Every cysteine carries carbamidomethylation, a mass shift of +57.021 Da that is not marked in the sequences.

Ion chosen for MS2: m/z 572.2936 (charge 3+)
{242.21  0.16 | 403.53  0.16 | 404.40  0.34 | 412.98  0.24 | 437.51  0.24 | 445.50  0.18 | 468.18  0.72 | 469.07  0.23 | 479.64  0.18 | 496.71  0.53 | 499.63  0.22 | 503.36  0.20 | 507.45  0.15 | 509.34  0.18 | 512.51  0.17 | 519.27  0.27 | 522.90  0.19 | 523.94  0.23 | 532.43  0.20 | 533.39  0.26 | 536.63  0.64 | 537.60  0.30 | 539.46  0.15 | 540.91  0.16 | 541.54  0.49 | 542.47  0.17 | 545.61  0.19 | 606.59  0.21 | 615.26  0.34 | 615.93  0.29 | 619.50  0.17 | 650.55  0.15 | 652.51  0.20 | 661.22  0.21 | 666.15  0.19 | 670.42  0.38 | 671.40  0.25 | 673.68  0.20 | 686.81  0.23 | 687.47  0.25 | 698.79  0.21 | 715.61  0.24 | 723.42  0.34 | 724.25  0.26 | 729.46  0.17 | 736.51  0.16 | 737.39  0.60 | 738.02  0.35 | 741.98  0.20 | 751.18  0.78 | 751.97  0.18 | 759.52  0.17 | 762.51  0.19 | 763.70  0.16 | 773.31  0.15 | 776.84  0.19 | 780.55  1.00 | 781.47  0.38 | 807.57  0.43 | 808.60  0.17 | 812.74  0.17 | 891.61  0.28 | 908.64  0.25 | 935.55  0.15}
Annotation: 242.21 -> y(2)+ +SK(+8); 723.42 -> y(7)+; 780.55 -> y(8)+ +G; 908.64 -> y(9)+ +Q; 670.42 -> b(6)+; 807.57 -> b(7)+ +H; 404.40 -> b(7)++; 935.55 -> b(8)+ +Q; 496.71 -> b(9)++ +G; 545.61 -> b(10)++ +P; 737.39 -> b(14)++; 652.51 -> b(6)-H2O+; 468.18 -> y(4)+ or b(8)++; 781.47 -> y(8)+ isotope; 808.60 -> b(7)+ isotope
Matches:
- R(+10)VSSETHQGPGTPESK(+8) - 0.75

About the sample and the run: Sample species: Mus musculus. Sample conditions: material: embryonic stem cells; silac mix: empty vector IP (light) vs Tet1 FLAG IP (heavy). The peptides come from proteins digested with trypsin. Which instrument and fragmentation? LTQ Orbitrap Velos and CID. Fragment m/z values are accurate only to about 0.5.